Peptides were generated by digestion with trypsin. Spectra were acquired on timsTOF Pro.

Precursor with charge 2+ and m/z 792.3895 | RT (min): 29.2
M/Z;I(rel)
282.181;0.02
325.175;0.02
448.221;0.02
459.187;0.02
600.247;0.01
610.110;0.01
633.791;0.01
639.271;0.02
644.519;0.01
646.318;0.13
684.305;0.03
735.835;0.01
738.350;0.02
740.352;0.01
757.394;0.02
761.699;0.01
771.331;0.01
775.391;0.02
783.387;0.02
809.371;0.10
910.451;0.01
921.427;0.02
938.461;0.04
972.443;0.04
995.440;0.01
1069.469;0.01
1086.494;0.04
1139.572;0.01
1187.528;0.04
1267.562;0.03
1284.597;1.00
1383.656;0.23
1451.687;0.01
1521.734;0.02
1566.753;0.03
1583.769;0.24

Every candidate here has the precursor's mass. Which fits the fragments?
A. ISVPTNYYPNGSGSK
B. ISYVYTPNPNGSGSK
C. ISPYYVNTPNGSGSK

Final answer: A, ISVPTNYYPNGSGSK. Count of matched b and y ions: 10 for A, 4 for B and 4 for C.

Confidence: confident
Annotation: {"y7": 646.318, "y8": 809.371, "y9": 972.443, "y10": 1086.494, "y11": 1187.528, "y12": 1284.597, "y13": 1383.656, "y14^2": 735.835, "b7": 775.391, "b8": 938.461, "y10-NH3": 1069.469, "y12-NH3": 1267.562, "y12-H2O^2": 633.791, "b3-H2O": 282.181, "b7-H2O": 757.394, "b8-NH3": 921.427, "parent-H2O^2": 783.387, "parent": 1583.769}